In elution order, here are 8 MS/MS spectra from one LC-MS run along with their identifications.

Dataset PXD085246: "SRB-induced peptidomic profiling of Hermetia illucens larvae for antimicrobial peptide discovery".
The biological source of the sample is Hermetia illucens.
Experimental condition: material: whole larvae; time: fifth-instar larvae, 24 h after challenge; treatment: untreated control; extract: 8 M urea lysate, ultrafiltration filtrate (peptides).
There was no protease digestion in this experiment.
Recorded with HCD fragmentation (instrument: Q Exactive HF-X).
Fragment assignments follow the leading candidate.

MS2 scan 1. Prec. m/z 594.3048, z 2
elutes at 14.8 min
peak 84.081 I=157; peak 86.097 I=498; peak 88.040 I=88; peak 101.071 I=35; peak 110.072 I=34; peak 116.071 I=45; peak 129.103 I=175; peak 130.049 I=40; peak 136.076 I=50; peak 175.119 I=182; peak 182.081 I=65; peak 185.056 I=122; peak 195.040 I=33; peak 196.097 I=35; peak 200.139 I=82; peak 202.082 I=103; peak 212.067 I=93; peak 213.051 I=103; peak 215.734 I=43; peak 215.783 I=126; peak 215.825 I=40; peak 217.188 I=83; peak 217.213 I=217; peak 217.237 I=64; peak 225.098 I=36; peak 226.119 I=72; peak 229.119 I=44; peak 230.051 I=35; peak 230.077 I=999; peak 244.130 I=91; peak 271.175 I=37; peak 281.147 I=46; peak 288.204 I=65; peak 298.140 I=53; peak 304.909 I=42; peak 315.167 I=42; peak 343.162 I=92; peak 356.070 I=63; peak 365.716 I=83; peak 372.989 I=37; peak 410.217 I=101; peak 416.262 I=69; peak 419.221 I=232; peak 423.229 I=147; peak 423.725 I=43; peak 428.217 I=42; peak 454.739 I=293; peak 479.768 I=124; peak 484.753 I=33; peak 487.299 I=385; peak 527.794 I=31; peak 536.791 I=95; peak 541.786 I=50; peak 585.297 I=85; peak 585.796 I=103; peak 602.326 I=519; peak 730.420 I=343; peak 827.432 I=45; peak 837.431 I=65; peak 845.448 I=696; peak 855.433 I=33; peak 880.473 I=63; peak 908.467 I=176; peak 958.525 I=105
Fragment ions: {"175.119": "y1 +R", "288.204": "y2 +I", "416.262": "y3 +Q", "487.299": "y4 +A", "602.326": "y5 +D", "730.420": "y6 +K", "365.716": "y6^2+", "845.448": "y7 +D", "423.229": "y7^2+", "958.525": "y8 +I", "479.768": "y8^2+", "536.791": "y9^2+ +N", "230.077": "b2 +DN", "343.162": "b3 +I", "271.175": "y2-NH3", "827.432": "y7-H2O", "212.067": "b2-H2O", "213.051": "b2-NH3", "88.040": "a1", "202.082": "a2", "315.167": "a3", "585.297": "precursor-H2O^2+", "585.796": "precursor-NH3^2+", "229.119": "int ID", "244.130": "int DK", "428.217": "int DAQI", "84.081": "Imm-K-NH3", "86.097": "Imm-L/I", "101.071": "Imm-Q"}
Candidates, best first:
#1 DNIDKDAQIR, very high
Calculated monoisotopic mass: 1186.5942 Da
Precursor mass error: +0.7 ppm
Measured neutral mass: 1186.595 Da
Residues the ladder does not order: none

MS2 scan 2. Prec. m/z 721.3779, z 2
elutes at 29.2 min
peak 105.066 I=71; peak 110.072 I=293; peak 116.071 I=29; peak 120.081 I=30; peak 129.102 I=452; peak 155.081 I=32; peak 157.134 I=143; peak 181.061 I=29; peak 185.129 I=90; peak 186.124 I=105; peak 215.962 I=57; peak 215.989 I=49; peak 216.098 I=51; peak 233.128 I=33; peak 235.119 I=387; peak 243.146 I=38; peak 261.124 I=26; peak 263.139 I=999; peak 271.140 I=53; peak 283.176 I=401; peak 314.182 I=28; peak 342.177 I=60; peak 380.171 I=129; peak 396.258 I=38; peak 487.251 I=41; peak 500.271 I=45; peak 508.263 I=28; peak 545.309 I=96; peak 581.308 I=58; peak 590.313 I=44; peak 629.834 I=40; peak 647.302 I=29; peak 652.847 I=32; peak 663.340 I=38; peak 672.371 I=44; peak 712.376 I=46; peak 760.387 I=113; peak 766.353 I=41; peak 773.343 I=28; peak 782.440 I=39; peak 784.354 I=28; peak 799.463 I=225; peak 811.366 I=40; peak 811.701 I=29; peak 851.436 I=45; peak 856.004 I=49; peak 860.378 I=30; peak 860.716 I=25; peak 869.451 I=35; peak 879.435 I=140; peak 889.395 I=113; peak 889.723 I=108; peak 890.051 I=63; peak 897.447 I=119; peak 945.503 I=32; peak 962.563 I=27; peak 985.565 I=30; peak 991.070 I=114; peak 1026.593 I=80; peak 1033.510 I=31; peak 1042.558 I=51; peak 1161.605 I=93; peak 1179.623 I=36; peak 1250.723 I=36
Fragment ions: {"263.139": "y2 +PF", "545.309": "y5 +PGK", "652.847": "y11^2+", "235.119": "b2 +HP", "897.447": "b7", "1179.623": "b10 +PGK", "590.313": "b10^2+", "380.171": "b3-H2O", "508.263": "b4-H2O", "766.353": "b6-H2O", "879.435": "b7-H2O", "1033.510": "b9-H2O", "1161.605": "b10-H2O", "581.308": "b10-H2O^2+", "629.834": "b11-H2O^2+", "869.451": "a7", "712.376": "precursor-H2O^2+", "155.081": "int PG", "186.124": "int GK", "233.128": "int PY-CO", "261.124": "int PY", "283.176": "int PGK", "396.258": "int LPGK", "500.271": "int KEEL", "647.302": "int PYKEE", "760.387": "int PYKEEL", "110.072": "Imm-H", "120.081": "Imm-F"}
Candidates, best first:
#1 HPYKEELPGKPF, high
Calculated monoisotopic mass: 1440.7402 Da
Precursor mass error: +0.8 ppm
Measured neutral mass: 1440.741 Da
Residues the ladder does not order: Y3-L7, P8-K10, P11-F12

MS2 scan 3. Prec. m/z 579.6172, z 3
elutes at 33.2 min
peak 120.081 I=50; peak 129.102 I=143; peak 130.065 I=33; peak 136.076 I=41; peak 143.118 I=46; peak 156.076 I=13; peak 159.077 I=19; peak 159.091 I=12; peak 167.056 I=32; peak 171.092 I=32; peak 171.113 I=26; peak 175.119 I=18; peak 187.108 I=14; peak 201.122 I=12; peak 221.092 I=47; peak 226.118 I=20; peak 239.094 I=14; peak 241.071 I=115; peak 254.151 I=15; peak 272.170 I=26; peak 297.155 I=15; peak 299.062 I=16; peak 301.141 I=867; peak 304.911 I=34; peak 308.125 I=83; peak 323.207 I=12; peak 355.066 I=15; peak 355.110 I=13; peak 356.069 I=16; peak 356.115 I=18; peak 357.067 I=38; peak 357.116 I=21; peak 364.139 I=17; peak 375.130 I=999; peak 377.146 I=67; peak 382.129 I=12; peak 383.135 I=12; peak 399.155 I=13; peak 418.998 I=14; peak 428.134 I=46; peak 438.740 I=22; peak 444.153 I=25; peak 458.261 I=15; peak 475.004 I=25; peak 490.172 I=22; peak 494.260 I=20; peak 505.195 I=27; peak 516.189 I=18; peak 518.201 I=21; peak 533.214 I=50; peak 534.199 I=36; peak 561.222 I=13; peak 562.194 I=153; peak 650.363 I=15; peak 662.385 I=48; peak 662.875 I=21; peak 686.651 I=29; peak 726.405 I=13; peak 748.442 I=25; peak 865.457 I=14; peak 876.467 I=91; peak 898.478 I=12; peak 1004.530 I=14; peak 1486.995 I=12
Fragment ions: {"175.119": "y1 +R", "272.170": "y2 +P", "650.363": "y6", "876.467": "y8 +PE", "438.740": "y8^2+", "1004.530": "y9 +Q", "171.113": "b2 +VA", "494.260": "y9-NH3^2+", "143.118": "a2", "120.081": "Imm-F"}
Candidates, best first:
#1 VADENGFQPEGAHLPR, high
Calculated monoisotopic mass: 1735.8278 Da
Precursor mass error: +1.1 ppm
Measured neutral mass: 1735.830 Da
Residues the ladder does not order: V1-A2, D3-F7, P9-E10, G11-L14

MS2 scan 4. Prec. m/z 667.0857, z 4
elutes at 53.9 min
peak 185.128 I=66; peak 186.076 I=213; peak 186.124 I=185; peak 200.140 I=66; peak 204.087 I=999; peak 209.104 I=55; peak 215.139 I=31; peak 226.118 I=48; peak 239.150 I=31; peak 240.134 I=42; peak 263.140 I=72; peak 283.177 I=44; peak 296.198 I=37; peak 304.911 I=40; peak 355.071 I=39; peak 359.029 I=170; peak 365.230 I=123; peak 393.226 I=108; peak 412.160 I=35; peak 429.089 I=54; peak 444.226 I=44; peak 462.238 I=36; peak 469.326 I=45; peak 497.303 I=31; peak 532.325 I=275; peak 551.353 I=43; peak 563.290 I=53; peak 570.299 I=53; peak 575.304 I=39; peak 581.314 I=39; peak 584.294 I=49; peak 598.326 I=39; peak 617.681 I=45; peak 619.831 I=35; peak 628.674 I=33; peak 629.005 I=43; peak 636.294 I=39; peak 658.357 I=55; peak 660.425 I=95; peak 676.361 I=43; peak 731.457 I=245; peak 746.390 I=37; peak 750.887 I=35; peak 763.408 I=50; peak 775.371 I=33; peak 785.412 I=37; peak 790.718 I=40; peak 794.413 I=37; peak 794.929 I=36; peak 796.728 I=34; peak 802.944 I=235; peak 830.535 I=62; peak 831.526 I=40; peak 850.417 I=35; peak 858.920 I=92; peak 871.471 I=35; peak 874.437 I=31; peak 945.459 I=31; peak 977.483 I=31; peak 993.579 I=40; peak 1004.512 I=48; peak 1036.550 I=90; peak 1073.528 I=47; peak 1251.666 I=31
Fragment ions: {"763.408": "y6", "462.238": "b4", "563.290": "b5 +T", "676.361": "b6 +I", "393.226": "b10^3+", "750.887": "b13^2+ +HGE", "794.413": "b14^2+ +S", "858.920": "b15^2+ +E", "746.390": "y6-NH3", "444.226": "b4-H2O", "658.357": "b6-H2O", "1004.512": "b9-NH3", "850.417": "b15-NH3^2+"}
Candidates, best first:
#1 (+42.01)-AGKYTIVM(+15.99)VRHGESEWNQKNLF, high
Calculated monoisotopic mass: 2664.3119 Da
Precursor mass error: +0.7 ppm
Measured neutral mass: 2664.314 Da
Residues the ladder does not order: A1-Y4, V7-R10, H11-E13, N17-F22

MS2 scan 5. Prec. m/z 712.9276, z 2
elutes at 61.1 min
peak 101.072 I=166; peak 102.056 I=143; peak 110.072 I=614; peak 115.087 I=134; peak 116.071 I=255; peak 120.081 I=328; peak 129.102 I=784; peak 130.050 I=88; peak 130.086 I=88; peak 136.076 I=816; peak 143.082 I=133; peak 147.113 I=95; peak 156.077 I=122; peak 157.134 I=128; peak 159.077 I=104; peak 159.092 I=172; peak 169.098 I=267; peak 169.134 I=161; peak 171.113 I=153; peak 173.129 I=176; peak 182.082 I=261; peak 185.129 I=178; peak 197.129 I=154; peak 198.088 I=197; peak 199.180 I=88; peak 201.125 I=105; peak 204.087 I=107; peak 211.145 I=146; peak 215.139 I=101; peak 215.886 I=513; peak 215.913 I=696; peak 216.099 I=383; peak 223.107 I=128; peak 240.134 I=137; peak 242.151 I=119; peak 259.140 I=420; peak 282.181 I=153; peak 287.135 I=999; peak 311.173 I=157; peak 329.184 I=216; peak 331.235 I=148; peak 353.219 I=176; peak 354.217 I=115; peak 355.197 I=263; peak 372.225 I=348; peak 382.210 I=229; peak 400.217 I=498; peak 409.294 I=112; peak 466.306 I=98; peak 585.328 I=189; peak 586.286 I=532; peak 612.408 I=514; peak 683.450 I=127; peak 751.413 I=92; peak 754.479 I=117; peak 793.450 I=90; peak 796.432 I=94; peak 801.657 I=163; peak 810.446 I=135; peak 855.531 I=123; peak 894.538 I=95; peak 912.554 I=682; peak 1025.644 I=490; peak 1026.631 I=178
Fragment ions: {"147.113": "y1 +K", "331.235": "y3 +AL", "612.408": "y6 +PAL", "683.450": "y7 +A", "754.479": "y8 +A", "855.531": "y9 +T", "912.554": "y10 +G", "1025.644": "y11 +I", "159.077": "b2 +AS", "216.099": "b3 +G", "287.135": "b4 +A", "400.217": "b5 +I", "129.102": "y1-H2O", "130.086": "y1-NH3", "894.538": "y10-H2O", "198.088": "b3-H2O", "382.210": "b5-H2O", "259.140": "a4", "372.225": "a5", "240.134": "int AAP", "242.151": "int GAI", "282.181": "int PAL", "311.173": "int AAPA", "329.184": "int SGAI", "353.219": "int APAL", "466.306": "int PALAL"}
Candidates, best first:
#1 ASGAIIGTAAPALALK, very high
Calculated monoisotopic mass: 1423.8399 Da
Precursor mass error: +0.5 ppm
Measured neutral mass: 1423.841 Da
Residues the ladder does not order: A1-S2, P11-L13, A14-L15

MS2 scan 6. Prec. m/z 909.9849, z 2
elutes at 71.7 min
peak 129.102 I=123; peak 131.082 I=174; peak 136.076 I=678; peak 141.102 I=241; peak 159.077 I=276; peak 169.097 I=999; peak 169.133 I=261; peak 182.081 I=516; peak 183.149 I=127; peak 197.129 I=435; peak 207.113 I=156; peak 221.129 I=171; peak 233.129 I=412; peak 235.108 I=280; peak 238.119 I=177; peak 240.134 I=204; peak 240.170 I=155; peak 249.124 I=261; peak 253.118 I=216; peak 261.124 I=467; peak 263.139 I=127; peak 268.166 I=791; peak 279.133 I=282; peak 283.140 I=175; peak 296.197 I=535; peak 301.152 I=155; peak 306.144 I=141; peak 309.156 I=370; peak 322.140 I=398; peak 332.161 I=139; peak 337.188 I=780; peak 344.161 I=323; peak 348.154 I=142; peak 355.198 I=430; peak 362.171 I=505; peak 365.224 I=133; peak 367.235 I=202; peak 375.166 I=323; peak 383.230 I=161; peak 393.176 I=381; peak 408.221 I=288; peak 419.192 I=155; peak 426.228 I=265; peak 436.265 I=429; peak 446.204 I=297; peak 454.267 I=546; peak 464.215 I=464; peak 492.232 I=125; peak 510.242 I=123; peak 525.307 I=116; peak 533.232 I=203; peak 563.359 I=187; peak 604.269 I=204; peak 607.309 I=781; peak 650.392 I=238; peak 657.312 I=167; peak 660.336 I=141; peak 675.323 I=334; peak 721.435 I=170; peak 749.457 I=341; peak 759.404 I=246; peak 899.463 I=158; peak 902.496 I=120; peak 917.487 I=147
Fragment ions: {"182.081": "y1 +Y", "253.118": "y2 +A", "607.309": "y6", "902.496": "y9 +PVV", "159.077": "b2 +SA", "322.140": "b3 +Y", "393.176": "b4 +A", "464.215": "b5 +A", "660.336": "b7 +PV", "759.404": "b8 +V", "235.108": "y2-H2O", "375.166": "b4-H2O", "446.204": "b5-H2O", "899.463": "b10-H2O", "131.082": "a2", "240.134": "int AAP", "268.166": "int APV", "296.197": "int PVV", "306.144": "int AYA", "355.198": "int VSAP", "367.235": "int APVV", "383.230": "int PVVS", "454.267": "int PVVSA", "563.359": "int PVVPAV", "136.076": "Imm-Y"}
Candidates, best first:
#1 SAYAAPVVSAPVVPAVSAY, very high
Calculated monoisotopic mass: 1817.9564 Da
Precursor mass error: -0.6 ppm
Measured neutral mass: 1817.955 Da
Residues the ladder does not order: S1-A2, P6-V7, S9-A10, P11-V13, P14-S17

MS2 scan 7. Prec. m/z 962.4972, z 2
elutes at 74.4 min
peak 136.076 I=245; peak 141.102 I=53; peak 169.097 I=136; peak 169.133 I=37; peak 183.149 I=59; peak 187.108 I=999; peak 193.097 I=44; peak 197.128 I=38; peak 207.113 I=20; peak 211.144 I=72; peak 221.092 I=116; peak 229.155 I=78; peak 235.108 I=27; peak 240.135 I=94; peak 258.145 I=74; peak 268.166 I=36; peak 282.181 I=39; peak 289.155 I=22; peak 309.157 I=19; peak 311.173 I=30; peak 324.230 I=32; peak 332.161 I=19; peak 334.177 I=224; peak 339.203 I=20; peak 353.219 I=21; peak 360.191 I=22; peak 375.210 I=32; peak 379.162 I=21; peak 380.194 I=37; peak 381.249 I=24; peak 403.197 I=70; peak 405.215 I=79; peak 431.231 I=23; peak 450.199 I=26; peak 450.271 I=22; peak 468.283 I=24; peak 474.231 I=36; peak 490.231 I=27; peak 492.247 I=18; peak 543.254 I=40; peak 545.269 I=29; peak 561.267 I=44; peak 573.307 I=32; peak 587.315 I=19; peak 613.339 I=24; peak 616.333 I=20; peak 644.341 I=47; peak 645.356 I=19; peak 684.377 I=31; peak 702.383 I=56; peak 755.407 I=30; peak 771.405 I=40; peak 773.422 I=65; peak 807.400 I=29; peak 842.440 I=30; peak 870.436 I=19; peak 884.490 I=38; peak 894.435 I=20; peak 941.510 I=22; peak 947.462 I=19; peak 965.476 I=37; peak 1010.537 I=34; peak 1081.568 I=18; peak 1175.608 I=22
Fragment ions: {"187.108": "y2 +PA", "258.145": "y3 +A", "492.247": "y5 +YA", "221.092": "b2 +GY", "334.177": "b3 +L", "405.215": "b4 +A", "573.307": "b6 +PA", "644.341": "b7 +A", "807.400": "b8 +Y", "894.435": "b9 +S", "965.476": "b10 +A", "1175.608": "b12 +PL", "169.097": "y2-H2O", "240.135": "y3-H2O", "311.173": "y4-H2O", "561.267": "y6-H2O", "941.510": "y10-H2O", "947.462": "b10-H2O", "193.097": "a2", "183.149": "int PL-CO", "207.113": "int AY-CO", "211.144": "int PL", "235.108": "int AY", "282.181": "int LAP", "324.230": "int PLL", "353.219": "int LAPA", "379.162": "int GSYA", "381.249": "int PLLG", "403.197": "int PAAY", "468.283": "int PLLGS", "490.231": "int PAAYS", "136.076": "Imm-Y"}
Candidates, best first:
#1 GYLAPAAYSAPLLGSYAAPA, very high
Calculated monoisotopic mass: 1922.9778 Da
Precursor mass error: +1.1 ppm
Measured neutral mass: 1922.980 Da
Residues the ladder does not order: G1-Y2, P5-A6, P11-L12, L13-S15, Y16-A17, P19-A20

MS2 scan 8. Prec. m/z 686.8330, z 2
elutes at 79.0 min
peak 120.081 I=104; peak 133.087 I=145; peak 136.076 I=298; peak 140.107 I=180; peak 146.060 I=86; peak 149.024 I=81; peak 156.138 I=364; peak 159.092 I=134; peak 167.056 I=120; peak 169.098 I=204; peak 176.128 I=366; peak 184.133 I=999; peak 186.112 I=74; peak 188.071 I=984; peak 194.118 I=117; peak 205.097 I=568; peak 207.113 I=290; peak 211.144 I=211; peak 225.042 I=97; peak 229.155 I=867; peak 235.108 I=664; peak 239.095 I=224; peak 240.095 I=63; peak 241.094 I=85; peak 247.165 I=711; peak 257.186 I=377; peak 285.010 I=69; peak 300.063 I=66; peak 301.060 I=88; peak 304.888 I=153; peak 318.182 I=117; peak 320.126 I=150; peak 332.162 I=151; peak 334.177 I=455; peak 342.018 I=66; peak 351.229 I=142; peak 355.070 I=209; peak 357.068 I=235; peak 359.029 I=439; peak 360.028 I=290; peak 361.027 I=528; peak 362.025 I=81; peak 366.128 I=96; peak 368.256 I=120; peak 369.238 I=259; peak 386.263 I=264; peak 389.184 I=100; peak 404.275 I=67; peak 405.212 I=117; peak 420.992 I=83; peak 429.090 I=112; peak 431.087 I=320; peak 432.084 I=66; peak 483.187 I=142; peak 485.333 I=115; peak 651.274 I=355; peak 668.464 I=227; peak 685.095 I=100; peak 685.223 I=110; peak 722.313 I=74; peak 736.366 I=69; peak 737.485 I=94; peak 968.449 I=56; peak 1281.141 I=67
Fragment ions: {"205.097": "y1 +W", "318.182": "y2 +L", "968.449": "y8", "235.108": "b2 +AY", "334.177": "b3 +V", "405.212": "b4 +A", "736.366": "b7 +PAY", "207.113": "a2", "120.081": "Imm-F", "136.076": "Imm-Y", "159.092": "Imm-W"}
Candidates, best first:
#1 AYVAPAYGFDLW, very high
Calculated monoisotopic mass: 1371.6499 Da
Precursor mass error: +1.1 ppm
Measured neutral mass: 1371.651 Da
Residues the ladder does not order: A1-Y2, P5-Y7, G8-D10